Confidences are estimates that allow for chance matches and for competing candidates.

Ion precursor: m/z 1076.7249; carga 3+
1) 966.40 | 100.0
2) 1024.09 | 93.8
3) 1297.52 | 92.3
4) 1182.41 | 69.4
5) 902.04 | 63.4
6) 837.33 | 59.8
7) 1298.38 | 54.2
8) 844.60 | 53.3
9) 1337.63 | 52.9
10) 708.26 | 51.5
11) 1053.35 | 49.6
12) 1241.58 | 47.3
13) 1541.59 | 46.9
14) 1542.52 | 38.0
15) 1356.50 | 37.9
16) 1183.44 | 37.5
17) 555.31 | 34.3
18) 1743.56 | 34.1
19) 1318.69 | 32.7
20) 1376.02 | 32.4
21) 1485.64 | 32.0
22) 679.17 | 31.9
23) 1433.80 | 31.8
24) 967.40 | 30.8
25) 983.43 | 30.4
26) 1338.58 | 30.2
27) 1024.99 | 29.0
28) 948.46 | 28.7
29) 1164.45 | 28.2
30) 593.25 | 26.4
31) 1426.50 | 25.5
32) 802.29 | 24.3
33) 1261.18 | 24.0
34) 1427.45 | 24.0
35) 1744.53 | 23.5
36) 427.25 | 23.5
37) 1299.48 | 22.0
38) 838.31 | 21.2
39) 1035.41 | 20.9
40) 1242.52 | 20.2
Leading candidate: PAEEKPESDEEDESDDEDESEEDDDSEK
Confidence: very high
PTMs: none; Theoretical neutral mass: 3227.1553 Da; Backbone bonds with an ion: 17 of 27; Measured neutral mass: 3227.153 Da
Identified fragments: 966.40 [y8+]; 1024.09 [b18++]; 1297.52 [y11+]; 1182.41 [y10+]; 902.04 [b16++]; 837.33 [y7+]; 1298.38 [y11+ iso1]; 844.60 [b15++]; 1337.63 [y23++]; 708.26 [y6+]; 1053.35 [y9+]; 1241.58 [b11+]; 1541.59 [y13+ or b27++]; 1356.50 [b12+]; 1183.44 [y10+ iso1]; 555.31 [b5+]; 1743.56 [y15+]; 1318.69 [b23++]; 1376.02 [b24++]; 1485.64 [b13+]; 1433.80 [b25++]; 967.40 [y8+ iso1]; 983.43 [b9+]; 948.46 [y8-H2O+]; 1164.45 [y10-H2O+]; 593.25 [y5+]; 1426.50 [y12+]; 1261.18 [b22++]; 1427.45 [y12+ iso1]; 1744.53 [y15+ iso1]; 427.25 [b4+]; 838.31 [y7+ iso1]; 1035.41 [y9-H2O+]; 1242.52 [b11+ iso1]

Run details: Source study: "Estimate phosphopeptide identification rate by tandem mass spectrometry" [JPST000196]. The biological source of the sample is Arabidopsis thaliana. The sample: material: whole cell extract phosphopeptides; treatment: in vitro kinase reaction with SnRK2.6; extract: phosphopeptide enrichment; atp label: 16O4-ATP and 18O4-ATP reactions mixed. Proteolysis was carried out with trypsin. For these measurements the instrument was LTQ Orbitrap Velos. Fragment masses are of low resolution, good to about 0.5 m/z.